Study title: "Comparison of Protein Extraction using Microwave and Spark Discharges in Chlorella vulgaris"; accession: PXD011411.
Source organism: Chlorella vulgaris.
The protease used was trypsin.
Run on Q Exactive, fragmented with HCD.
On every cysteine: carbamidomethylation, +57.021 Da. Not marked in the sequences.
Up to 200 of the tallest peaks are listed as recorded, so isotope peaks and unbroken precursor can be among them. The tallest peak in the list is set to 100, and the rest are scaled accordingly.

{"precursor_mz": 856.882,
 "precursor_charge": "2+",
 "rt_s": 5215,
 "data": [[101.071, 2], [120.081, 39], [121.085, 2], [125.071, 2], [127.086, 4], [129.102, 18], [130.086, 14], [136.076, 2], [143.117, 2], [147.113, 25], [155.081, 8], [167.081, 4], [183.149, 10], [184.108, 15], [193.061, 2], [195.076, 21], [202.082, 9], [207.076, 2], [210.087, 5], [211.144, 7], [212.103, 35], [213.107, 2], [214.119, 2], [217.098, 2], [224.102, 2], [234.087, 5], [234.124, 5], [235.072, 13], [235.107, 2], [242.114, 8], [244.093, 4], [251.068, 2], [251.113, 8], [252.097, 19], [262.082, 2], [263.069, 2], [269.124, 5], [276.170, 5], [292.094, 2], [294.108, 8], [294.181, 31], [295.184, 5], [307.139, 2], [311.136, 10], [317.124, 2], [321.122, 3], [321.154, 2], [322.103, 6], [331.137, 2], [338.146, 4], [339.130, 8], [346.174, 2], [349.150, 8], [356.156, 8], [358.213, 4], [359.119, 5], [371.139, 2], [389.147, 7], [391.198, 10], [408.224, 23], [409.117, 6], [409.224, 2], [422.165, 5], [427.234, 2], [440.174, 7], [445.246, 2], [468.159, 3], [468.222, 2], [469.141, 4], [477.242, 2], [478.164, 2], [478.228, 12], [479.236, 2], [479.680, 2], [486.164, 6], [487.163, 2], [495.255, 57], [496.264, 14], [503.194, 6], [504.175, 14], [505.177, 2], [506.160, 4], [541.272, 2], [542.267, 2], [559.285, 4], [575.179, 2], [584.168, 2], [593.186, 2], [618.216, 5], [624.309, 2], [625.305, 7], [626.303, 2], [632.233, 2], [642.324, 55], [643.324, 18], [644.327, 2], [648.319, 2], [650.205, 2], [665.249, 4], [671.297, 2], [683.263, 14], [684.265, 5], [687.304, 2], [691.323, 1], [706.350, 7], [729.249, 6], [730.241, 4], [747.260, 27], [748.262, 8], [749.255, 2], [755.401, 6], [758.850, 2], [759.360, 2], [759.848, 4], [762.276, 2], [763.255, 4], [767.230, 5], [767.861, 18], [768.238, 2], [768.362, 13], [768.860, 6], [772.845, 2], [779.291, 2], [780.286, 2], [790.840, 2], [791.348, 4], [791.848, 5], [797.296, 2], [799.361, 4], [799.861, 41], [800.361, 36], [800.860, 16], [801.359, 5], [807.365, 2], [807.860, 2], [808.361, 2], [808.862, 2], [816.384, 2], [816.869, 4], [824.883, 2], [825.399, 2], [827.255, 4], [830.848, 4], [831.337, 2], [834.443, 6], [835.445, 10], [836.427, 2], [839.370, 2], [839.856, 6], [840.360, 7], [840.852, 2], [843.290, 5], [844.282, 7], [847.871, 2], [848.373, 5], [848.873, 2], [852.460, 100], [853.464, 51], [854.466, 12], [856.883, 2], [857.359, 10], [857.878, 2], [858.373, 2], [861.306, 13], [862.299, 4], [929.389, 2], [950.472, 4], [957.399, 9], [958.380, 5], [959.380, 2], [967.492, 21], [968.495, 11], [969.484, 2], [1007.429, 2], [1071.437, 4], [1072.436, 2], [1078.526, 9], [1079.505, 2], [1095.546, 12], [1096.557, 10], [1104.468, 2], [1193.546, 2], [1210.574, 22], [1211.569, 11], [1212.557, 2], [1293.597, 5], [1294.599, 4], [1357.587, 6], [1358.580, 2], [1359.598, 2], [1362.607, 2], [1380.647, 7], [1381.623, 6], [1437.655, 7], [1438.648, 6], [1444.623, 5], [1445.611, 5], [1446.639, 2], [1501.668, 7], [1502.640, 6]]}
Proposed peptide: NPGSM[+15.9949]DQDPIFSNFK, 99%
Modifications: oxidation on M5
Intensity explained: 72%
Source protein: Chlorophyll a-b binding protein, chloroplastic (D9Q98_005969, A0A9D4TWQ0)
Residues whose order the peaks leave open: none
Peak annotations: 147.113 = y1; 294.181 = y2; 408.224 = y3; 495.255 = y4; 642.324 = y5; 755.401 = y6; 852.460 = y7; 967.492 = y8; 1095.546 = y9; 1210.574 = y10; 1501.668 = y13; 799.861 = y14 2+; 212.103 = b2; 269.124 = b3; 356.156 = b4; 503.194 = b5; 618.216 = b6; 861.306 = b8; 1071.437 = b10; 129.102 = y1-H2O; 130.086 = y1-NH3; 276.170 = y2-H2O; 391.198 = y3-NH3; 477.242 = y4-H2O; 478.228 = y4-NH3; 624.309 = y5-H2O; 834.443 = y7-H2O; 1078.526 = y9-NH3; 1193.546 = y10-NH3; 1380.647 = y12-CH4SO; 1437.655 = y13-CH4SO; 767.861 = y14-CH4SO 2+; 791.348 = y14-NH3 2+; 195.076 = b2-NH3; 251.113 = b3-H2O; 252.097 = b3-NH3; 338.146 = b4-H2O; 339.130 = b4-NH3; 486.164 = b5-NH3; 729.249 = b7-NH3; 843.290 = b8-H2O; 844.282 = b8-NH3; 184.108 = a2; 824.883 = parent-CH4SO 2+; 847.871 = parent-H2O 2+; 848.373 = parent-NH3 2+; 856.883 = parent 2+; 127.086 = int(PG-CO); 155.081 = int(PG); 183.149 = int(PI-CO); 202.082 = int(SN); 211.144 = int(PI); 217.098 = int(FS-H2O); 224.102 = int(PGS-H2O); 235.107 = int(FS); 242.114 = int(PGS); 244.093 = int(DQ); 263.069 = int(M[+15.9949]D); 292.094 = int(GSM[+15.9949]); 331.137 = int(FSN-H2O); 349.150 = int(FSN); 358.213 = int(PIF); 359.119 = int(DQD); 389.147 = int(PGSM[+15.9949]); 445.246 = int(PIFS); 504.175 = int(PGSM[+15.9949]D); 559.285 = int(PIFSN); 632.233 = int(PGSM[+15.9949]DQ); 706.350 = int(PIFSNF); 101.071 = immonium Q; 120.081 = immonium F; 121.085 = immonium F isotope; 213.107 = b2 isotope; 295.184 = y2 isotope; 409.224 = y3 isotope; 487.163 = b5-NH3 isotope; 505.177 = int(PGSM[+15.9949]D) isotope; 643.324 = y5 isotope; 644.327 = y5 2nd isotope; 768.362 = y14-CH4SO 2+ isotope; 768.860 = y14-CH4SO 2+ 2nd isotope; 791.848 = y14-NH3 2+ isotope; 800.361 = y14 2+ isotope; 800.860 = y14 2+ 2nd isotope; 801.359 = y14 2+ 3rd isotope; 848.873 = parent-NH3 2+ isotope; 853.464 = y7 isotope; 854.466 = y7 2nd isotope; 968.495 = y8 isotope; 1072.436 = b10 isotope; 1096.557 = y9 isotope; 1211.569 = y10 isotope; 1438.648 = y13-CH4SO isotope